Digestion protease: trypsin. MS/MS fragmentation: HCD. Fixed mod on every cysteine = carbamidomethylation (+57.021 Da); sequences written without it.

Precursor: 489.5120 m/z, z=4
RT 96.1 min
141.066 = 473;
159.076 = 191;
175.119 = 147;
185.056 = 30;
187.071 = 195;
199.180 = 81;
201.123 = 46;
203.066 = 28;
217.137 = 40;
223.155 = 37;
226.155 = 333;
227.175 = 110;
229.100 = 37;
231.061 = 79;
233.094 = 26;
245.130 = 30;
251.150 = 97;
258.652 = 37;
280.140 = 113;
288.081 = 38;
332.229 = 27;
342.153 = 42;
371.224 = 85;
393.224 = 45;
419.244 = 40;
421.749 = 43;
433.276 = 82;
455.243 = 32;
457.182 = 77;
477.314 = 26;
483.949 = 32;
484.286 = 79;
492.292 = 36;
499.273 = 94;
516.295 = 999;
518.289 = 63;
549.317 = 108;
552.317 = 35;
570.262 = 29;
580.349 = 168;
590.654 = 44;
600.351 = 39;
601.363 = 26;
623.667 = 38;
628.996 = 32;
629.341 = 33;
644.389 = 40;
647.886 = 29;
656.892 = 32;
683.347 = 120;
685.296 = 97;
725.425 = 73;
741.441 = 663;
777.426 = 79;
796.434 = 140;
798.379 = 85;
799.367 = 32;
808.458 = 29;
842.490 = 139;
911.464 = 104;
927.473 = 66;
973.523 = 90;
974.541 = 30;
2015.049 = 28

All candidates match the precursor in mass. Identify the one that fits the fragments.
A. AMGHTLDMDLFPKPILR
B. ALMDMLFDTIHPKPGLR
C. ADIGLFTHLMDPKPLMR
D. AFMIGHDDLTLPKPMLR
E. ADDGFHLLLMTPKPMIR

E, namely ADDGFHLLLMTPKPMIR.

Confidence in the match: confident, 99%
Assigned peaks:
  159.08 a2
  175.12 y1
  187.07 b2
  199.18 LL-CO internal
  203.07 DD-CO internal
  217.14 LM-CO internal
  223.16 HL-CO internal
  226.16 PK internal
  227.18 LL internal
  229.10 PM internal
  231.06 DD internal
  233.09 MT internal
  245.13 LM internal
  251.15 HL internal
  258.65 y4 2+
  288.08 DDG internal
  342.15 GFH internal
  371.22 y6 2+
  419.24 y3
  421.75 y7 2+
  457.18 DGFH internal
  477.31 HLLL internal
  483.95 y12 3+
  499.27 y4-NH3
  516.30 y4
  600.35 y10 2+
  644.39 y5
  647.89 y11-H2O 2+
  656.89 y11 2+
  725.43 y12 2+
  741.44 y6
  842.49 y7
  973.52 y8